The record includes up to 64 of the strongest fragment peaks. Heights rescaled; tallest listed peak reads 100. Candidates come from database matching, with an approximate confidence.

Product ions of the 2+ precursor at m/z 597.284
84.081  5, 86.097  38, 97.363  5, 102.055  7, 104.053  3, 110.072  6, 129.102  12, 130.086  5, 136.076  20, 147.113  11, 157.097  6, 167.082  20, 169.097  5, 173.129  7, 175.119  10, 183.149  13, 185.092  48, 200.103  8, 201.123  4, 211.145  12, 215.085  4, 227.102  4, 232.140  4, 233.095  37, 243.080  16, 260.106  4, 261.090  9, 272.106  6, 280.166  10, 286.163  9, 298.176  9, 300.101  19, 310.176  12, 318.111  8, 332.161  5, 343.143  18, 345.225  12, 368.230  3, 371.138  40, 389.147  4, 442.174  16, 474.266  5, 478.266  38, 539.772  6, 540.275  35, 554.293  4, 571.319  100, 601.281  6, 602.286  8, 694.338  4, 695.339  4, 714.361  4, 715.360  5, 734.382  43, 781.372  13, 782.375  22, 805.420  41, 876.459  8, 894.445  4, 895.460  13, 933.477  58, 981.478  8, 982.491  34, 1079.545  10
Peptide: EMGAAYPELGR, probability 0.99
Mods: none
Formula: C51H80N14O17S
Share of listed intensity explained: 55%
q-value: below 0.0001
Species: Paracoccus denitrificans
Order not fixed by the main ion series: E1-M2
Annotation: 86.097 L/I immonium | 102.055 a1 | 104.053 M immonium | 136.076 Y immonium | 175.119 y1 | 200.103 int. GAA | 227.102 int. PE | 232.140 y2 | 233.095 a2 | 243.080 b2-H2O | 260.106 int. MGA | 261.090 b2 | 286.163 y5(2+) | 300.101 b3-H2O | 318.111 b3 | 332.161 int. AYP | 345.225 y3 | 371.138 b4-H2O | 389.147 b4 | 442.174 b5-H2O | 474.266 y4 | 554.293 y5-NH3 | 571.319 y5 | 734.382 y6 | 805.420 y7 | 876.459 y8 | 933.477 y9

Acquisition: Material from Paracoccus denitrificans SD1 was analysed. Experimental condition: material: cells. The digestion used trypsin. Acquisition details: instrument Orbitrap Exploris 480, fragmentation HCD.